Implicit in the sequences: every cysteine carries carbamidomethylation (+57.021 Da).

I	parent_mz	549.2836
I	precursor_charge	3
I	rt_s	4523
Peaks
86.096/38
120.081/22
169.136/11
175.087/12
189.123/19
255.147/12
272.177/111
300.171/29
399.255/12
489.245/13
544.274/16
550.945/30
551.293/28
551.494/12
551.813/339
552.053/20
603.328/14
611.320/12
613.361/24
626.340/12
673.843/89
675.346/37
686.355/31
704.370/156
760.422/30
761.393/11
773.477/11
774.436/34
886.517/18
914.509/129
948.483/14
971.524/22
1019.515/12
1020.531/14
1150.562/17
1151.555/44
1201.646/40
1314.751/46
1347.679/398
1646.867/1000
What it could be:
* WLPVMATSHYALEK (highly likely, 90%)
Modifications: none
Share of listed intensity explained: 11%
Bond coverage: 4 of 13
Measured neutral mass: 1644.829 Da
Explained peaks: immonium L/I at 86.096; a2 at 272.177; b2 at 300.171; y12 2+ at 673.843; y8 at 948.483; y9 at 1019.515; y10 at 1150.562

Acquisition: The specimen is from Pseudomonas fluorescens. Experimental condition: material: cells; medium: BHI broth; time: 24 h growth; extract: whole-cell lysate, tryptic digest. The digest was prepared with trypsin. Data acquired on TripleTOF 6600.